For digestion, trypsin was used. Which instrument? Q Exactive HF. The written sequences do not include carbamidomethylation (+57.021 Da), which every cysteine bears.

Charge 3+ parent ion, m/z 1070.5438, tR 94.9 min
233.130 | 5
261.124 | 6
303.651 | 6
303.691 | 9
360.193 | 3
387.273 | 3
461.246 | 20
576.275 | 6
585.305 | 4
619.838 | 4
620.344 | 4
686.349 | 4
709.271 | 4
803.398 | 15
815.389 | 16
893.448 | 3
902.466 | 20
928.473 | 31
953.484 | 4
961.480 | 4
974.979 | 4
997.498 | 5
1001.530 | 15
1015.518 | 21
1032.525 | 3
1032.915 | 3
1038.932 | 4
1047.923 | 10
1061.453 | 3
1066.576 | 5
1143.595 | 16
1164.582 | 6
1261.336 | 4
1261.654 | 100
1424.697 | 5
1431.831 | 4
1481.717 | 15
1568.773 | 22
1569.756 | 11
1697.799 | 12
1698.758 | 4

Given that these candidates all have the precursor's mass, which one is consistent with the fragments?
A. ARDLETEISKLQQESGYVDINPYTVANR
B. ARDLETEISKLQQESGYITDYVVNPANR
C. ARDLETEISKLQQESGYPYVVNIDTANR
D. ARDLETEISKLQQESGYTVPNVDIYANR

It's C: ARDLETEISKLQQESGYPYVVNIDTANR. Matched b and y ions stand at 14 for A, 14 for B, 20 for C and 14 for D.

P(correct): 99%
Identified fragments:
* 1261.65 = y11+
* 928.47 = b8+
* 1568.77 = y14+
* 1015.52 = b9+
* 461.25 = y4+
* 902.47 = y8+
* 815.39 = b7+
* 1143.60 = b10+
* 803.40 = y7+
* 1001.53 = y9+
* 1481.72 = y13+
* 1697.80 = y15+
* 261.12 = int(YP)
* 576.28 = y5+
* 1164.58 = y10+
* 233.13 = int(YP-CO)
* 997.50 = b9-H2O+
* 1424.70 = y12+
* 585.31 = b5+
* 686.35 = b6+
* 620.34 = b11-NH3++
* 619.84 = b11-H2O++
* 974.98 = b17++
* 893.45 = b16++
* 360.19 = y3+